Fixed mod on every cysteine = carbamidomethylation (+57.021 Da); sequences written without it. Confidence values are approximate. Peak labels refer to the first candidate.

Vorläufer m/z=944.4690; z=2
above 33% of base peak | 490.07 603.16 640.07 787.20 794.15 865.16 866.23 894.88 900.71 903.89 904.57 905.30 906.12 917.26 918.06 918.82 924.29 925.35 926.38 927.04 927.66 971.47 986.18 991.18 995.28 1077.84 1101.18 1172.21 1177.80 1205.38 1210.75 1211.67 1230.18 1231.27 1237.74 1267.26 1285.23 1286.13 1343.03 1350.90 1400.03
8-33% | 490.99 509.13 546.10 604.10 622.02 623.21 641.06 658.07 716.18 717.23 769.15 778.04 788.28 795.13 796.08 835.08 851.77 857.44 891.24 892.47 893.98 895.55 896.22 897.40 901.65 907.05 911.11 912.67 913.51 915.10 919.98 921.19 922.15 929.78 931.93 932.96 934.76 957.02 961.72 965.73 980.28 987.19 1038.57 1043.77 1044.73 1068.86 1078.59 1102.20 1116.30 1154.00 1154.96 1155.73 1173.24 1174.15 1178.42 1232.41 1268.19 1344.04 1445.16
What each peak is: 490.07: y(4)+ | 603.16: y(5)+ | 716.18: y(6)+ | 915.10: y(8)+ | 986.18: y(9)+ | 1230.18: y(11)+ | 658.07: b(6)+ | 1172.21: b(11)+ | 1285.23: b(12)+ | 640.07: b(6)-H2O+ | 769.15: b(7)-H2O+ or y(7)-H2O+ | 787.20: y(7)+ or b(7)+ | 1101.18: b(10)+ or y(10)+ | 490.99: y(4)+ iso1 | 604.10: y(5)+ iso1 | 987.19: y(9)+ iso1 | 1173.24: b(11)+ iso1 | 1231.27: y(11)+ iso1 | 1286.13: b(12)+ iso1
Peptide: EENATIEDAQAIIDSIR [almost certain, 99%]
Elemental formula: C78H130N22O32 | Monoisotopic mass: 1886.9222 Da | Error: +0.7 ppm | Share of listed intensity explained: 23% | Bond coverage: 6 of 16 | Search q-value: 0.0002 | Measured neutral mass: 1886.923 Da | Order taken from the database: E1-I6, E7-D8, Q10-A11, D14-R17

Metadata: The peptides result from digestion with trypsin. Fragmentation was carried out by CID. Fragments were measured at unit resolution, so match them within 0.5 m/z.